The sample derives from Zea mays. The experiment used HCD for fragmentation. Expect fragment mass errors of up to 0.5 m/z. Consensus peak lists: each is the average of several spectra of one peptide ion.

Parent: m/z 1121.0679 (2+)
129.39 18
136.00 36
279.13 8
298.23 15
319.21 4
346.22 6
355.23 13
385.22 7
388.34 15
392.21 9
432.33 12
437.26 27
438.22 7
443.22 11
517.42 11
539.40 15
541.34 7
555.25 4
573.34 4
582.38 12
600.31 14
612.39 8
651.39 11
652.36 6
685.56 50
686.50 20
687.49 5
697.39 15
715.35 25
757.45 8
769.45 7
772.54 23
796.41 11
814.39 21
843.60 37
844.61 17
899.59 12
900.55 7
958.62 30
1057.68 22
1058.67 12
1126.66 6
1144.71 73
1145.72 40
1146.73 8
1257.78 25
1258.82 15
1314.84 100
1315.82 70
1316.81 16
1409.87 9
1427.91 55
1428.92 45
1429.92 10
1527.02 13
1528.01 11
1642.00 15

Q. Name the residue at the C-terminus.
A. K, lysine.

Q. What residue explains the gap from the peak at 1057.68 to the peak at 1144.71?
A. The interval measures 87.03 and matches serine (S), residue mass 87.03.

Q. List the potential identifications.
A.
1. DSAYYDVLGLSVDASPAEIKK (prob. 99%)

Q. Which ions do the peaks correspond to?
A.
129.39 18 unassigned
136.00 36 imm Y
279.13 8 unassigned
298.23 15 unassigned
319.21 4 unassigned
346.22 6 unassigned
355.23 13 unassigned
385.22 7 unassigned
388.34 15 y3
392.21 9 unassigned
432.33 12 unassigned
437.26 27 b4
438.22 7 b4 iso1
443.22 11 unassigned
517.42 11 y4
539.40 15 unassigned
541.34 7 unassigned
555.25 4 unassigned
573.34 4 unassigned
582.38 12 b5-H2O
600.31 14 b5
612.39 8 unassigned
651.39 11 unassigned
652.36 6 unassigned
685.56 50 y6
686.50 20 y6 iso1
687.49 5 unassigned
697.39 15 b6-H2O
715.35 25 b6
757.45 8 unassigned
769.45 7 unassigned
772.54 23 y7
796.41 11 b7-H2O
814.39 21 b7
843.60 37 y8
844.61 17 y8 iso1
899.59 12 a8
900.55 7 unassigned
958.62 30 y9
1057.68 22 y10
1058.67 12 y10 iso1
1126.66 6 y11-H2O
1144.71 73 y11
1145.72 40 y11 iso1
1146.73 8 unassigned
1257.78 25 y12
1258.82 15 y12 iso1
1314.84 100 y13
1315.82 70 y13 iso1
1316.81 16 unassigned
1409.87 9 y14-H2O
1427.91 55 y14
1428.92 45 y14 iso1
1429.92 10 unassigned
1527.02 13 y15
1528.01 11 y15 iso1
1642.00 15 y16